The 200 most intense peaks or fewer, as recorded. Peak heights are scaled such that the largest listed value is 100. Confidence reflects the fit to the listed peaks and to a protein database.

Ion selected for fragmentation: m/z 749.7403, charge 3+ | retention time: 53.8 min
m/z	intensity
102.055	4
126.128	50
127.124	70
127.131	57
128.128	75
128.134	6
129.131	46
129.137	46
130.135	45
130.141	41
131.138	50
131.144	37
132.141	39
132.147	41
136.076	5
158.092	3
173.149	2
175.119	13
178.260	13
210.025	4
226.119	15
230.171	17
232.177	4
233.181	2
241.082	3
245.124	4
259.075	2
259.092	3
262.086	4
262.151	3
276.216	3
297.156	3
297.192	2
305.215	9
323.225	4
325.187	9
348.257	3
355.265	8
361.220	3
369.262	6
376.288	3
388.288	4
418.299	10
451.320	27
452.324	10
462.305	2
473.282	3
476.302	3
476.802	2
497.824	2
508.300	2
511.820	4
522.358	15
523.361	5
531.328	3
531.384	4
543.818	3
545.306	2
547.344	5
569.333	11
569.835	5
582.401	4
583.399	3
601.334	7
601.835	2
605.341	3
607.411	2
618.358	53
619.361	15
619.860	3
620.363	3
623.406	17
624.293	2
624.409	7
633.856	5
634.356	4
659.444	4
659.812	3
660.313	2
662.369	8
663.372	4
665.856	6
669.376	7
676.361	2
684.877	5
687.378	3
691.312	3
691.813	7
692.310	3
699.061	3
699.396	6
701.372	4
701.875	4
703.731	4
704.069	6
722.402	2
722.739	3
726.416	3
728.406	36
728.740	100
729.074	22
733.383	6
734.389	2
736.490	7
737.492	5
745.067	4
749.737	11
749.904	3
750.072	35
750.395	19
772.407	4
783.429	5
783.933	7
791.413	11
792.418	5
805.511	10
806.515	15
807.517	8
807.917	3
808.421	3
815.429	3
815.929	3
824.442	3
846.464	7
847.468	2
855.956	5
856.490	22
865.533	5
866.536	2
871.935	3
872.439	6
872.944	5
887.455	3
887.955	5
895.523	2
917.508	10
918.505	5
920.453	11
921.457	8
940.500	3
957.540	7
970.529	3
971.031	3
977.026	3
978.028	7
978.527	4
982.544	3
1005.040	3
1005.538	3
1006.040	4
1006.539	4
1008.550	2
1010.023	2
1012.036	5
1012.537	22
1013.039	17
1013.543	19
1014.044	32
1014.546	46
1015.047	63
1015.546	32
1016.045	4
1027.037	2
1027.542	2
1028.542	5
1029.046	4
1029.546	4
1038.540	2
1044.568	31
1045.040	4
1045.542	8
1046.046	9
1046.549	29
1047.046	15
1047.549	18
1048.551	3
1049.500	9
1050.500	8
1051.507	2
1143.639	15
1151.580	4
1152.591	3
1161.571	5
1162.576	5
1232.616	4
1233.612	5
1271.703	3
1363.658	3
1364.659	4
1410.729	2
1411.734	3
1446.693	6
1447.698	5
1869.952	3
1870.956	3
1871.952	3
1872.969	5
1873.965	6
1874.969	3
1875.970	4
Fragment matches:
175.119: y1 +R
262.151: y2 +S
361.220: y3 +V
531.328: y5 +GL
618.358: y6 +S
733.383: y7 +D
846.464: y8 +L
917.508: y9 +A
1046.549: y10 +E
1161.571: y11 +D
1232.616: y12 +A
1363.658: y13 +M
369.262: b1++ +[+304.2071]-K[+304.2071]
508.300: b3++ +M[+15.9949]M
543.818: b4++ +A
601.334: b5++ +D
665.856: b6++ +E
701.372: b7++ +A
815.429: b9++ +LD
887.455: b11++ +SG
158.092: y1-NH3
245.124: y2-NH3
1028.542: y10-H2O
1446.693: y14-CH4SO
1869.952: b12-NH3
728.406: precursor-CH4SO+++
749.737: precursor+++
102.055: Imm-E
305.215: cleaved tag
126.128: tag reporter
127.124: tag reporter
127.131: tag reporter
128.128: tag reporter
128.134: tag reporter
129.131: tag reporter
129.137: tag reporter
130.135: tag reporter
130.141: tag reporter
131.138: tag reporter
131.144: tag reporter
132.141: tag reporter
132.147: tag reporter
601.835: b5++ isotope
619.361: y6 isotope
620.363: y6 2nd isotope
701.875: b7++ isotope
734.389: y7 isotope
815.929: b9++ isotope
847.468: y8 isotope
887.955: b11++ isotope
918.505: y9 isotope
1029.546: y10-H2O isotope
1047.549: y10 isotope
1048.551: y10 2nd isotope
1162.576: y11 isotope
1233.612: y12 isotope
1364.659: y13 isotope
1447.698: y14-CH4SO isotope
1870.956: b12-NH3 isotope
1871.952: b12-NH3 2nd isotope
1872.969: b12-NH3 3rd isotope
Match: [+304.2071]-K[+304.2071]M[+15.9949]MADEALDSGLVSR, probability 0.85; alternatively [+304.2071]-K[+304.2071]MM[+15.9949]ADEALDSGLVSR, probability 0.15
Positional isomers that this scan does not fully resolve.
Molecular formula: C82[13C]14H165N21[15N]4O31S2; Monoisotopic mass: 2246.1896 Da; Precursor mass error: +4.2 ppm; Intensity explained: 46%; Cleavages seen: 14 of 14; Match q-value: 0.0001; Protein's organism: Mus musculus; Measured neutral mass: 2246.199 Da
Probable co-eluting peptide: [+304.2071]-LEDEEEM[+15.9949]NAELTAK[+304.2071], charge 3, m/z 749.38; its peaks: y1 451.320, y2 522.358, b2 547.344, y3 623.406, b3 662.369, y4 736.490, b4 791.413, y5 865.533, b5 920.453, b6 1049.500

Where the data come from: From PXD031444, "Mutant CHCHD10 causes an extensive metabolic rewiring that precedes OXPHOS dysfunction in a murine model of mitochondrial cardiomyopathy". This sample is of Mus musculus origin. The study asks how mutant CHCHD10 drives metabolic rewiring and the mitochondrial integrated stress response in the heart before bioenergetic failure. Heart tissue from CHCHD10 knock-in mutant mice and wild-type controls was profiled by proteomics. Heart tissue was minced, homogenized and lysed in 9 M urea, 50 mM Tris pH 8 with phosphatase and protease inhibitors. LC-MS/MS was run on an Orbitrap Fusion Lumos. Recorded for this sample: material: heart. Digest: trypsin. Spectra from Orbitrap Fusion Lumos, fragmentation method HCD.